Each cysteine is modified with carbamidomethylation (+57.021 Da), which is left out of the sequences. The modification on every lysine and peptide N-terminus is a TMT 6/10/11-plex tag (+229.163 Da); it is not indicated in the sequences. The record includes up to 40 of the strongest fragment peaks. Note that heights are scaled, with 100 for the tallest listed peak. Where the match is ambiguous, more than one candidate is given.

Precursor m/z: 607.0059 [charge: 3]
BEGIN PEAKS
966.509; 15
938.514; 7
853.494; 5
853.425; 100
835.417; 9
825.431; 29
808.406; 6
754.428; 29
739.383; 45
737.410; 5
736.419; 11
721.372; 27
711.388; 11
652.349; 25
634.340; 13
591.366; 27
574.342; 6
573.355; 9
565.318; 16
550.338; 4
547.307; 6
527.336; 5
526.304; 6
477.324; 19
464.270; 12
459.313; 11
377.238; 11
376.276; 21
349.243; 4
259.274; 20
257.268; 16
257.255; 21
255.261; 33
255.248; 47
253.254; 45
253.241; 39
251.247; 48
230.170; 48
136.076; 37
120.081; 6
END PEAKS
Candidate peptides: {"FSTSSNIVYNTK": "almost certain, 99%"}
Elemental formula: C76[13C]8H133N17[15N]2O25 | Calculated mass: 1817.9929 Da | Precursor mass error: +1.6 ppm | Matched intensity: 66% | Backbone bonds with an ion: 11 of 11 | Source protein: VWFD domain-containing protein (MGAL_10B092382A, A0A8B6HNF8) | Organism: Mytilus galloprovincialis | Residues whose order the peaks leave open: none
Fragment matches:
y1+	376.276
y2+	477.324
y3+	591.366
y4+	754.428
y5+	853.494
b1+	377.238
b2+	464.270
b3+	565.318
b4+	652.349
b5+	739.383
b6+	853.425
b7+	966.509
y2-H2O+	459.313
y3-H2O+	573.355
y3-NH3+	574.342
y4-H2O+	736.419
y4-NH3+	737.410
b3-H2O+	547.307
b4-H2O+	634.340
b5-H2O+	721.372
b6-H2O+	835.417
a1+	349.243
a5+	711.388
a6+	825.431
a7+	938.514
imm F	120.081
imm Y	136.076
intact tag	230.170

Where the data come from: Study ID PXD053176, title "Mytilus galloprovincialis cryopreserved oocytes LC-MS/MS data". Species sampled: Mytilus galloprovincialis. Recorded for this sample: material: oocytes; multiplexed conditions: seawater control, DMSO 1.5 M, ethylene glycol 1.5 M, each cryoprotectant with flash freezing or monitored slow freezing; fraction: 6. For digestion, trypsin was used. Instrument | LTQ Orbitrap Elite.